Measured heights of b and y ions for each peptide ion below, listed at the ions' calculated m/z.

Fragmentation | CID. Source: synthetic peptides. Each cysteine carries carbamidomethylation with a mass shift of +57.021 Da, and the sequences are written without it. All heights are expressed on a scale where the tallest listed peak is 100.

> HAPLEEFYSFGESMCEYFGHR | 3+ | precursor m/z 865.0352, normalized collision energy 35
-----
274.64 (1) (b5++);
306.16 (1) (b3+);
312.18 (1) (y2+);
339.17 (1) (b6++);
340.17 (1) (y5++);
369.20 (2) (y3+);
404.69 (1) (y6++);
419.24 (1) (b4+);
484.71 (1) (y7++);
494.23 (1) (b8++);
516.27 (3) (y4+);
537.75 (1) (b9++);
548.28 (1) (b5+);
550.23 (1) (y8++);
593.74 (2) (y9++);
611.28 (1) (b10++);
639.79 (1) (b11++);
658.26 (1) (y10++);
677.33 (3) (b6+);
679.33 (3) (y5+);
686.77 (1) (y11++);
704.31 (1) (b12++);
747.83 (2) (b13++);
760.31 (2) (y12++);
803.82 (3) (y13++);
808.37 (4) (y6+);
813.35 (1) (b14++);
824.39 (3) (b7+);
885.36 (1) (y14++);
893.37 (1) (b15++);
957.89 (1) (b16++);
958.89 (2) (y15++);
968.40 (6) (y7+);
987.46 (3) (b8+);
1023.41 (3) (y16++);
1039.42 (1) (b17++);
1074.49 (3) (b9+);
1087.93 (2) (y17++);
1099.44 (4) (y8+);
1141.46 (1) (b19++);
1144.47 (2) (y18++);
1186.48 (4) (y9+);
1193.00 (100) (y19++);
1209.99 (2) (b20++);
1221.56 (2) (b10+);
1228.52 (7) (y20++);
1278.58 (1) (b11+);
1315.52 (1) (y10+);
1372.54 (4) (y11+);
1407.62 (1) (b12+);
1494.65 (1) (b13+);
1519.61 (1) (y12+);
1606.64 (1) (y13+);
1625.69 (1) (b14+);
1769.70 (1) (y14+);
1914.77 (1) (b16+);
1916.77 (1) (y15+)
-----

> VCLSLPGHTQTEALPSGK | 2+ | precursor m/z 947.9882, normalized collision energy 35
-----
291.17 (1) (y3+);
373.19 (3) (b3+);
388.22 (26) (y4+);
460.22 (2) (b4+);
483.25 (1) (b9++);
501.30 (3) (y5+);
516.27 (1) (y10++);
547.28 (1) (b10++);
572.34 (6) (y6+);
573.31 (6) (b5+);
584.80 (1) (y11++);
613.31 (1) (y12++);
661.84 (14) (y13++);
662.32 (14) (b12++);
670.36 (1) (b6+);
697.84 (1) (b13++);
701.38 (2) (y7+);
718.38 (4) (y14++);
727.38 (3) (b7+);
754.38 (1) (b14++);
761.90 (2) (y15++);
802.43 (4) (y8+);
818.44 (11) (y16++);
846.42 (2) (b16++);
864.44 (5) (b8+);
874.94 (1) (b17++);
898.45 (3) (y17++);
930.49 (18) (y9+);
965.49 (2) (b9+);
1031.54 (8) (y10+);
1093.55 (2) (b10+);
1168.60 (7) (y11+);
1194.59 (2) (b11+);
1225.62 (5) (y12+);
1322.67 (100) (y13+);
1323.64 (64) (b12+);
1394.67 (6) (b13+);
1435.75 (3) (y14+);
1507.76 (45) (b14+);
1522.79 (4) (y15+);
1604.81 (1) (b15+);
1635.87 (1) (y16+);
1748.86 (1) (b17+)
-----

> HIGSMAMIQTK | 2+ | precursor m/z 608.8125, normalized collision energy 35
-----
248.16 (2) (y2+);
251.15 (26) (b2+);
299.14 (1) (b6++);
308.17 (1) (b3+);
346.19 (1) (y6++);
364.66 (1) (b7++);
376.22 (3) (y3+);
395.20 (1) (b4+);
421.21 (1) (b8++);
455.23 (1) (y8++);
483.74 (1) (y9++);
485.24 (1) (b9++);
489.30 (3) (y4+);
526.24 (3) (b5+);
535.76 (2) (b10++);
540.28 (2) (y10++);
597.28 (3) (b6+);
620.34 (3) (y5+);
691.38 (5) (y6+);
728.32 (6) (b7+);
822.42 (3) (y7+);
841.41 (7) (b8+);
909.45 (6) (y8+);
966.47 (100) (y9+);
969.46 (7) (b9+);
1070.51 (4) (b10+);
1079.56 (13) (y10+)
-----

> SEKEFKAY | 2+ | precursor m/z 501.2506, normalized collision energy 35
-----
182.08 (24) (y1+);
217.08 (13) (b2+);
253.12 (25) (y2+);
264.64 (1) (y4++);
329.17 (1) (y5++);
345.18 (7) (b3+);
375.20 (11) (b6++);
381.21 (12) (y3+);
393.21 (100) (y6++);
410.71 (51) (b7++);
457.73 (18) (y7++);
474.22 (41) (b4+);
528.28 (30) (y4+);
621.29 (19) (b5+);
657.32 (38) (y5+);
749.38 (35) (b6+);
785.42 (37) (y6+);
820.42 (17) (b7+);
914.46 (1) (y7+)
-----

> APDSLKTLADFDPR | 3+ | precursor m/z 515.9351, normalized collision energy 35
-----
169.10 (2) (b2+);
175.12 (5) (y1+);
194.10 (1) (y3++);
267.64 (1) (y4++);
272.17 (65) (y2+);
284.12 (2) (b3+);
306.67 (1) (b6++);
325.15 (3) (y5++);
357.20 (2) (b7++);
360.67 (3) (y6++);
371.16 (3) (b4+);
387.20 (6) (y3+);
449.26 (13) (b9++);
467.74 (9) (y8++);
484.24 (10) (b5+);
506.77 (38) (b10++);
531.78 (3) (y9++);
534.27 (9) (y4+);
580.30 (5) (b11++);
588.32 (5) (y10++);
612.34 (4) (b6+);
631.84 (14) (y11++);
637.82 (100) (b12++);
649.29 (15) (y5+);
686.34 (1) (b13++);
689.35 (43) (y12++);
713.38 (1) (b7+);
720.33 (9) (y6+);
737.88 (5) (y13++);
826.47 (4) (b8+);
833.42 (1) (y7+);
897.50 (4) (b9+);
934.46 (2) (y8+);
1012.53 (1) (b10+);
1159.60 (1) (b11+)
-----

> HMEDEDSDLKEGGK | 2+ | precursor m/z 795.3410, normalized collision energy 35
-----
261.16 (15) (y3+);
269.11 (39) (b2+);
390.20 (23) (y4+);
398.15 (6) (b3+);
417.22 (1) (y8++);
422.64 (1) (b7++);
513.18 (34) (b4+);
518.29 (17) (y5+);
539.26 (1) (y10++);
596.77 (9) (y11++);
600.75 (1) (b10++);
631.38 (87) (y6+);
642.22 (22) (b5+);
661.29 (3) (y12++);
665.27 (8) (b11++);
693.78 (7) (b12++);
722.29 (10) (b13++);
726.81 (37) (y13++);
746.40 (15) (y7+);
757.25 (62) (b6+);
833.44 (64) (y8+);
844.28 (5) (b7+);
948.46 (21) (y9+);
959.30 (78) (b8+);
1072.39 (39) (b9+);
1077.51 (48) (y10+);
1192.53 (42) (y11+);
1200.48 (29) (b10+);
1321.58 (100) (y12+);
1329.53 (10) (b11+);
1386.55 (4) (b12+);
1443.57 (1) (b13+);
1452.62 (25) (y13+)
-----

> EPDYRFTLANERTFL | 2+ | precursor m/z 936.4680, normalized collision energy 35
-----
279.17 (1) (y2+);
380.22 (1) (y3+);
425.72 (1) (y7++);
455.21 (1) (b7++);
536.32 (2) (y4+);
547.27 (1) (b9++);
604.29 (1) (b10++);
606.32 (1) (y10++);
661.29 (1) (b5+);
665.36 (1) (y5+);
684.38 (1) (y11++);
746.86 (1) (b12++);
765.91 (100) (y12++);
779.40 (1) (y6+);
797.39 (1) (b13++);
808.36 (1) (b6+);
823.42 (15) (y13++);
850.44 (2) (y7+);
870.92 (4) (b14++);
871.95 (49) (y14++);
909.41 (1) (b7+);
963.53 (1) (y8+);
1022.49 (1) (b8+);
1064.57 (1) (y9+);
1093.53 (1) (b9+);
1207.57 (1) (b10+);
1211.64 (3) (y10+);
1336.62 (1) (b11+);
1367.74 (1) (y11+);
1530.81 (1) (y12+);
1645.83 (1) (y13+);
1740.83 (1) (b14+)
-----

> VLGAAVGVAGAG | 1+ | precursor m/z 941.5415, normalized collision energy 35
-----
270.18 (1) (b3+);
275.14 (1) (y4+);
341.22 (1) (b4+);
374.20 (1) (y5+);
412.26 (2) (b5+);
431.22 (2) (y6+);
511.32 (7) (b6+);
530.29 (5) (y7+);
568.35 (12) (b7+);
601.33 (4) (y8+);
667.41 (27) (b8+);
672.37 (1) (y9+);
729.39 (4) (y10+);
738.45 (35) (b9+);
795.47 (28) (b10+);
842.47 (1) (y11+);
866.51 (100) (b11+)
-----

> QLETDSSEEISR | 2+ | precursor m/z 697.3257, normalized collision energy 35
-----
242.15 (10) (b2+);
262.15 (58) (y2+);
371.19 (14) (b3+);
375.24 (32) (y3+);
404.20 (1) (y7++);
461.71 (2) (y8++);
472.24 (4) (b4+);
504.28 (40) (y4+);
512.23 (15) (y9++);
576.75 (13) (y10++);
587.27 (16) (b5+);
633.30 (46) (y11++);
633.32 (46) (y5+);
674.30 (13) (b6+);
720.35 (57) (y6+);
761.33 (3) (b7+);
807.38 (100) (y7+);
890.37 (3) (b8+);
922.41 (59) (y8+);
1019.42 (8) (b9+);
1023.46 (80) (y9+);
1132.50 (15) (b10+);
1152.50 (60) (y10+);
1219.53 (4) (b11+);
1265.59 (3) (y11+)
-----

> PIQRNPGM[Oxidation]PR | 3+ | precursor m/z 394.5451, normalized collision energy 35
-----
136.59 (1) (y2++);
175.12 (1) (y1+);
210.11 (1) (y3++);
211.14 (11) (b2+);
248.16 (2) (b4++);
272.17 (5) (y2+);
287.14 (12) (y5++);
305.18 (7) (b5++);
339.20 (3) (b3+);
344.17 (1) (y6++);
353.70 (3) (b6++);
382.21 (1) (b7++);
419.21 (4) (y3+);
422.22 (10) (y7++);
455.73 (4) (b8++);
476.23 (6) (y4+);
486.25 (100) (y8++);
495.30 (1) (b4+);
542.79 (43) (y9++);
573.28 (11) (y5+);
609.35 (7) (b5+);
687.32 (1) (y6+);
706.40 (1) (b6+);
763.42 (1) (b7+);
843.43 (1) (y7+);
910.46 (1) (b8+)
-----

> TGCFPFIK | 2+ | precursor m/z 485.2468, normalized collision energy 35
-----
147.11 (7) (y1+);
159.08 (7) (b2+);
252.66 (1) (y4++);
260.20 (4) (y2+);
319.11 (21) (b3+);
326.20 (1) (y5++);
406.21 (100) (y6++);
407.27 (5) (y3+);
434.72 (9) (y7++);
466.18 (11) (b4+);
504.32 (43) (y4+);
563.23 (2) (b5+);
651.39 (74) (y5+);
710.30 (4) (b6+);
811.42 (40) (y6+);
823.38 (38) (b7+);
868.44 (10) (y7+)
-----

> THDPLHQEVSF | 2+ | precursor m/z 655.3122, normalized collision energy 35
-----
253.12 (40) (y2+);
351.17 (1) (b6++);
352.19 (8) (y3+);
354.14 (1) (b3+);
415.20 (1) (b7++);
430.22 (1) (y7++);
451.19 (3) (b4+);
479.72 (22) (b8++);
481.23 (2) (y4+);
529.26 (71) (b9++);
536.26 (7) (y9++);
572.77 (100) (b10++);
701.34 (1) (b6+);
859.43 (1) (y7+);
956.48 (1) (y8+);
958.44 (32) (b8+);
1057.51 (80) (b9+);
1144.54 (3) (b10+)
-----